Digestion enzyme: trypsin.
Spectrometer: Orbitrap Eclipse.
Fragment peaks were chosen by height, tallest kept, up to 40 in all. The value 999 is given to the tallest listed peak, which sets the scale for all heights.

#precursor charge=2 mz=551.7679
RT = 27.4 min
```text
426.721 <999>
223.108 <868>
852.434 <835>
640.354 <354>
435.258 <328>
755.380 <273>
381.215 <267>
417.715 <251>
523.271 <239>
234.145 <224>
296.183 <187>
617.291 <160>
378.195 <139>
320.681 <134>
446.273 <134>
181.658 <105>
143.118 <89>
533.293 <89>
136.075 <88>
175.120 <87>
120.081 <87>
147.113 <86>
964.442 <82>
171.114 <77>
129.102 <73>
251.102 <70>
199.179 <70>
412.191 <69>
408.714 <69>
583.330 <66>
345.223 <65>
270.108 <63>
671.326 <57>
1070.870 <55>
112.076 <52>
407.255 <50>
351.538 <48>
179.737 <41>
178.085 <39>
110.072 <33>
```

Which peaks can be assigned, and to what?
{"y1 +R": 175.12, "y3 +AV": 345.22, "y4 +T": 446.27, "y5 +H": 583.33, "y6 +G": 640.35, "y6^2+": 320.68, "y7 +D": 755.38, "y7^2+": 378.20, "y8 +P": 852.43, "y8^2+": 426.72, "b2 +SY": 251.10, "y8-H2O^2+": 417.72, "a2": 223.11, "internal AV-CO": 143.12, "internal AV": 171.11, "internal PDG": 270.11, "H immonium": 110.07, "Y immonium": 136.08}

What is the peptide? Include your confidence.
SYPDGHTAVR
How sure: firm